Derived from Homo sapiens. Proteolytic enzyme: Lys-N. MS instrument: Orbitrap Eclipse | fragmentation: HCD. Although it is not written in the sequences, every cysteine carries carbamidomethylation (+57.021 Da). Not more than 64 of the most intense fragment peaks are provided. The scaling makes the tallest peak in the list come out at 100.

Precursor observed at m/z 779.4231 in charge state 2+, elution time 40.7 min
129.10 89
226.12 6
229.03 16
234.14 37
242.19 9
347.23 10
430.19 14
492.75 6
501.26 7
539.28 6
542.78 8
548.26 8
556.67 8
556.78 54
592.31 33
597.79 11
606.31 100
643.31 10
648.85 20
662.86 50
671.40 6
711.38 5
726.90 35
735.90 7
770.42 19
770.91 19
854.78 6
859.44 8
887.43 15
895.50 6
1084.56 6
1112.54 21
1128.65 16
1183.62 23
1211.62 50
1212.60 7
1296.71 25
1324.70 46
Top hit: KADDGRPFPQVIKS (confidence 99%)
PTMs: none
Formula: C69H112N20O21
Monoisotopic mass: 1556.8311 Da
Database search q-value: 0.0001
Species: Homo sapiens
Order taken from the database: K1-D4, G5-R6, P7-F8
Explained peaks: 234.14 y2 +KS; 347.23 y3 +I; 671.40 y6 +PQV; 1128.65 y10; 430.19 b4; 643.31 b6 +GR; 887.43 b8 +PF; 492.75 b9^2 +P; 1112.54 b10 +Q; 556.78 b10^2; 1211.62 b11 +V; 606.31 b11^2; 1324.70 b12 +I; 662.86 b12^2; 726.90 b13^2 +K; 548.26 b10-NH3^2; 597.79 b11-NH3^2; 859.44 a8; 1183.62 a11; 1296.71 a12; 770.42 precursor-H2O^2; 770.91 precursor-NH3^2; 226.12 PQ internal; 242.19 IK internal